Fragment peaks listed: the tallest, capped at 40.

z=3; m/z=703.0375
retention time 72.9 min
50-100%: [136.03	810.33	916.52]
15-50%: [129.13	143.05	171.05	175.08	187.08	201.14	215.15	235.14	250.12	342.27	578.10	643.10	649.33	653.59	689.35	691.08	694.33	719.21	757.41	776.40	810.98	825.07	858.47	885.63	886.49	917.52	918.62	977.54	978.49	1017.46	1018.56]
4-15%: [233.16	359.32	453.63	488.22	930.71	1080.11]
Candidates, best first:
#1 RNAVHLRWVGEGFPPDTR, probability 0.65
Precursor neutral mass: 2106.091 Da
Fragment assignments:
m/z 129.13: a1
m/z 136.03: b2(2+)
m/z 175.08: y1
m/z 342.27: b3
m/z 488.22: y4
m/z 578.10: b5
m/z 810.33: b14(2+)
m/z 825.07: y14-H2O(2+)
m/z 916.52: b16(2+)

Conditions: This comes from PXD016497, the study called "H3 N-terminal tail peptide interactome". Sample from Xenopus laevis. The study asks why the histone variant H3.3, and in particular its serine 31, is required for Xenopus gastrulation. Biotinylated H3.3 N-terminal tail peptides (wild type, S31A, phospho-mimic S31D) were used as baits in pull-downs from interphase or mitotic Xenopus egg extracts to identify proteins attracted or repelled by the S31 change. The sample: material: egg extract; extract: biotinylated H3.3 N-terminal tail peptide pull-down, streptavidin beads. Proteolytic enzyme: trypsin. Acquisition details: instrument Orbitrap Fusion, fragmentation HCD. MS2 resolution: low (0.5 m/z tolerance).